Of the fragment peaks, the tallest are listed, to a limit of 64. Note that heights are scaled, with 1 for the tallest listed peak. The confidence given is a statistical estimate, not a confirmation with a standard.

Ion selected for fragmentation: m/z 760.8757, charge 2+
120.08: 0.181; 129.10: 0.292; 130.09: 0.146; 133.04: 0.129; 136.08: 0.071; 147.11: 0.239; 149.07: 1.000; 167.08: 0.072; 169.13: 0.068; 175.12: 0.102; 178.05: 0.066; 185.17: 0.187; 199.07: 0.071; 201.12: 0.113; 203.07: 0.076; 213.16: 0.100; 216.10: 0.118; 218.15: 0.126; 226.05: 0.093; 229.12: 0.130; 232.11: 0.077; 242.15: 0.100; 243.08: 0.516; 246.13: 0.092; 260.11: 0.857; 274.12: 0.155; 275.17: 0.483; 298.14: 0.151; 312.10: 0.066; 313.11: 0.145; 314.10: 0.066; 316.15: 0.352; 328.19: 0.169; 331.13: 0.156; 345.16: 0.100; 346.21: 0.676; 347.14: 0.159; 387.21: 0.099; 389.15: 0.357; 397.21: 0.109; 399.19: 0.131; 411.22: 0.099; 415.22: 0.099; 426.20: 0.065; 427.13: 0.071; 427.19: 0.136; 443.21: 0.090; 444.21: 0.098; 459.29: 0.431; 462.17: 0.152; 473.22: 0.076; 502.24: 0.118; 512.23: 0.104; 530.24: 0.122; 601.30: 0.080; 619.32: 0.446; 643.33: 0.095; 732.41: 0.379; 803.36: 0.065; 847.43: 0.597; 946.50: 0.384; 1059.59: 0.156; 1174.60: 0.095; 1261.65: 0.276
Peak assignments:
y1: 147.11
y2: 218.15
y3: 275.17
y4: 346.21
y5: 459.29
y6: 619.32
y7: 732.41
y8: 847.43
y9: 946.50
y10: 1059.59
y12: 1261.65
b2: 260.11
b3: 347.14
b4: 462.17
y1-H2O: 129.10
y1-NH3: 130.09
y2-NH3: 201.12
y8-H2O^2+: 415.22
b2-NH3: 243.08
a2: 232.11
internal LV-CO: 185.17
internal SD: 203.07
internal LV: 213.16
internal QS: 216.10
internal DL: 229.12
internal LAG: 242.15
internal LC[Carbamidomethyl]-CO: 246.13
internal LC[Carbamidomethyl]: 274.12
internal SDL-H2O: 298.14
internal QSD-H2O: 313.11
internal SDL: 316.15
internal QSD: 331.13
internal C[Carbamidomethyl]LA: 345.16
internal DLC[Carbamidomethyl]: 389.15
internal DLVD: 443.21
internal QSDL: 444.21
internal DLC[Carbamidomethyl]L: 502.24
imm C(cam): 133.04
First choice: MQSDLVDLC[Carbamidomethyl]LAGAK (confident, 99%)
Mods: carbamidomethylation on C9
Theoretical neutral mass: 1519.7375 Da
Precursor error: -0.4 ppm
Intensity explained: 73%
Bond coverage: 12 of 13
Species: Proteus mirabilis
Measured neutral mass: 1519.737 Da
Order not fixed by the main ion series: M1-Q2

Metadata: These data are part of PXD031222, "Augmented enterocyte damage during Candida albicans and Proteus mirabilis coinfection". The study's record names Candida albicans and Proteus mirabilis HI4320. Recorded for this sample: strain: HI4320; medium: KBM cell culture medium; treatment: none (unconditioned medium); time: 5 h. The proteins were cleaved with trypsin. Spectrometer: Q Exactive HF.